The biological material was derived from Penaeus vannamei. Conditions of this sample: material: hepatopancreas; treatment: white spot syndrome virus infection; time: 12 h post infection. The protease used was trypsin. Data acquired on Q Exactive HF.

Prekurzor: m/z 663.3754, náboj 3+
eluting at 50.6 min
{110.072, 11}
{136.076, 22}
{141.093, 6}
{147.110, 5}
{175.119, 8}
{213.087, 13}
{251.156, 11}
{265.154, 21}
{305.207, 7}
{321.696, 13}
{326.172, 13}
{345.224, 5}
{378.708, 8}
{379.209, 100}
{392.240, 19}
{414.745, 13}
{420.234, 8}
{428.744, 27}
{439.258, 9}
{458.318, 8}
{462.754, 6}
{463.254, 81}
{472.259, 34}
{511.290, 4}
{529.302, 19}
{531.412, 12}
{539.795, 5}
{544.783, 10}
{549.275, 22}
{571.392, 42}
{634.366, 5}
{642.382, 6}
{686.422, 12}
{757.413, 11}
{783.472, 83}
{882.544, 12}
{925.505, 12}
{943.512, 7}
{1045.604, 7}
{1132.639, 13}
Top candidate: (itraq8)-SHLDVSYVPDILIGR [99%]
Modified residues: an iTRAQ 8-plex tag on the N-terminus; Calculated monoisotopic mass: 1987.1045 Da; Precursor mass error: -0.1 ppm; Bond coverage: 12 of 14; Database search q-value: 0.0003; Observed mass: 1987.104 Da
Identified fragments:
379.209 → b4++
783.472 → y7
463.254 → b6-H2O++
571.392 → y5
472.259 → b6++
428.744 → b5++
136.076 → immonium Y
265.154 → b2++
529.302 → b2
392.240 → b1
213.087 → internal PD
321.696 → b3++
326.172 → internal PDI
1132.639 → y10
882.544 → y8
925.505 → b6-H2O
686.422 → y6
757.413 → b4
110.072 → immonium H
544.783 → b7-H2O++
439.258 → internal PDIL
175.119 → y1
1045.604 → y9
943.512 → b6
642.382 → b3
345.224 → y3
511.290 → b2-H2O